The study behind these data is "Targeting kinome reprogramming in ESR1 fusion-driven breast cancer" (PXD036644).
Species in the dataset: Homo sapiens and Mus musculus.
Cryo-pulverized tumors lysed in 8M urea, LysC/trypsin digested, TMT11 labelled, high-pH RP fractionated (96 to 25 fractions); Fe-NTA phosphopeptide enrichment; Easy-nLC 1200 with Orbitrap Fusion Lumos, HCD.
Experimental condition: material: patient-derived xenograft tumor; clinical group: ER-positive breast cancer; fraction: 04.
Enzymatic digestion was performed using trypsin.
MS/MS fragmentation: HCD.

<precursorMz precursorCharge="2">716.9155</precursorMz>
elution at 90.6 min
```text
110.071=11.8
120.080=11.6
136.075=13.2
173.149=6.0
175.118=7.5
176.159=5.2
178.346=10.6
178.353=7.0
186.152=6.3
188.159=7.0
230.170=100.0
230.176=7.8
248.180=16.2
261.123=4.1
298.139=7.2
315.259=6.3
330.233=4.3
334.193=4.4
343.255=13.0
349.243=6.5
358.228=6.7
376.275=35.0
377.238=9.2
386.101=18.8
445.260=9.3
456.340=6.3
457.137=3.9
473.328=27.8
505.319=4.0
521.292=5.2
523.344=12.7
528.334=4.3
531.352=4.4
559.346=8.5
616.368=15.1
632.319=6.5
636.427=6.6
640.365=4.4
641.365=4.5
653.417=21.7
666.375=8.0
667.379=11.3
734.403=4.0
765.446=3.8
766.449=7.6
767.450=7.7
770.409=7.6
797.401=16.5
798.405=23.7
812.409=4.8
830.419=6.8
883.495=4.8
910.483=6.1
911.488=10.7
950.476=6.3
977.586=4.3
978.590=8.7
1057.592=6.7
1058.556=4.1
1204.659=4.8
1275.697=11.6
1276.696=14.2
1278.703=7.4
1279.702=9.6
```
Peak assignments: 120.080 immonium F | 230.170 tag ion | 349.243 a1 | 376.275 y1 | 377.238 b1 | 521.292 b3 | 523.344 y2 | 636.427 y3 | 797.401 b5 | 910.483 b6
Candidates, best first:
1. [+229.1629]-FGSFEIFK[+229.1629] [98%]
Molecular formula: C65[13C]8H107N11[15N]2O16
Monoisotopic mass: 1431.8168 Da
Precursor error: -0.2 ppm
Share of listed intensity explained: 31%
Backbone bonds with an ion: 5 of 7
Measured neutral mass: 1431.816 Da
Order taken from the database: G2-S3, F4-E5